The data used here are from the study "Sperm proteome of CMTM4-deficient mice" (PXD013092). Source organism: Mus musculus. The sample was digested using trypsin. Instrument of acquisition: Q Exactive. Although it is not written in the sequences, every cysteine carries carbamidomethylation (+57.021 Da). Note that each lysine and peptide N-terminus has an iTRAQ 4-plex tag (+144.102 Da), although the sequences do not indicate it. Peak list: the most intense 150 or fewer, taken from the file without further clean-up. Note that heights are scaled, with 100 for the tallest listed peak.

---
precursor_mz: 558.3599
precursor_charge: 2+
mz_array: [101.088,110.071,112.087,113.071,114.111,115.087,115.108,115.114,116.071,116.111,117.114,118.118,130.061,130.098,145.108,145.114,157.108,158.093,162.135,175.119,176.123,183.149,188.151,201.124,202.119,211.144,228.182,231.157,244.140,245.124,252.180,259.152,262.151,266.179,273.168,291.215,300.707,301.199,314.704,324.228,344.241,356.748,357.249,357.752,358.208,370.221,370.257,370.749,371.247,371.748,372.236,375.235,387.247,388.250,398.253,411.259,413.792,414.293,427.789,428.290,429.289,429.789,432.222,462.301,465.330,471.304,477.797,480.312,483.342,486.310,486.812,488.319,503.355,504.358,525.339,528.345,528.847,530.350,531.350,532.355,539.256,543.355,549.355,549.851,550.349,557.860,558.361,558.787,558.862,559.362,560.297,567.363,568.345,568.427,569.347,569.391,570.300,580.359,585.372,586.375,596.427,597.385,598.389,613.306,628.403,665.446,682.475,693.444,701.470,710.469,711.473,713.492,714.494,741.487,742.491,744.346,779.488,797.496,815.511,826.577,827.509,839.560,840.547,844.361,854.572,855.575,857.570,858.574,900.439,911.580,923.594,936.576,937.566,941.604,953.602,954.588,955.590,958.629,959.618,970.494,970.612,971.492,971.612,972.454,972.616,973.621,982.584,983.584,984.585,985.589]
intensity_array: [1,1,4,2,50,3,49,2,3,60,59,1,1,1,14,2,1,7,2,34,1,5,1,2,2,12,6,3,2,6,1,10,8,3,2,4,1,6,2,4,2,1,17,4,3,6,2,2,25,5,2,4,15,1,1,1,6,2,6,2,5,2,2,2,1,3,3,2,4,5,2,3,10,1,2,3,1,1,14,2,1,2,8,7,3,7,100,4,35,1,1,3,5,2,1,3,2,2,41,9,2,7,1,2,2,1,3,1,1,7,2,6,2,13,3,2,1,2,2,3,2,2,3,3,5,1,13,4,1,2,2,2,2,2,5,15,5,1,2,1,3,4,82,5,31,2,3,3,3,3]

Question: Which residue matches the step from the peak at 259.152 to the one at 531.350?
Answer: Spacing 272.198 -> lysine (K) with an iTRAQ 4-plex tag, residue mass 272.197.

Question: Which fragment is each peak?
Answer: [(175.119, "y1"), (262.151, "y2"), (375.235, "y3"), (488.319, "y4"), (585.372, "y5"), (857.570, "y6"), (429.289, "y6^2+"), (259.152, "b1"), (531.350, "b2"), (628.403, "b3"), (741.487, "b4"), (371.247, "b4^2+"), (854.572, "b5"), (427.789, "b5^2+"), (941.604, "b6"), (471.304, "b6^2+"), (157.108, "y1-H2O"), (158.093, "y1-NH3"), (244.140, "y2-H2O"), (245.124, "y2-NH3"), (358.208, "y3-NH3"), (567.363, "y5-H2O"), (568.345, "y5-NH3"), (839.560, "y6-H2O"), (840.547, "y6-NH3"), (923.594, "b6-H2O"), (462.301, "b6-H2O^2+"), (231.157, "a1"), (503.355, "a2"), (713.492, "a4"), (826.577, "a5"), (549.355, "precursor-H2O^2+"), (558.361, "precursor^2+"), (183.149, "int(PL-CO)"), (201.124, "int(IS)"), (211.144, "int(PL)"), (324.228, "int(PLI)"), (370.257, "int(KP)"), (411.259, "int(PLIS)"), (483.342, "int(KPL)"), (596.427, "int(KPLI)"), (112.087, "immonium R-NH3"), (145.108, "tag ion"), (114.111, "reporter"), (115.108, "reporter"), (115.114, "reporter"), (116.111, "reporter"), (117.114, "reporter"), (118.118, "reporter isotope"), (176.123, "y1 isotope"), (371.748, "b4^2+ isotope"), (428.290, "b5^2+ isotope"), (429.789, "y6^2+ isotope"), (504.358, "a2 isotope"), (532.355, "b2 isotope"), (558.862, "precursor^2+ isotope"), (559.362, "precursor^2+ 2nd isotope"), (569.347, "y5-NH3 isotope"), (586.375, "y5 isotope"), (714.494, "a4 isotope"), (742.491, "b4 isotope"), (855.575, "b5 isotope"), (858.574, "y6 isotope")]

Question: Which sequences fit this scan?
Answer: NKPLISR
How sure: 0.99
Close rivals: n/a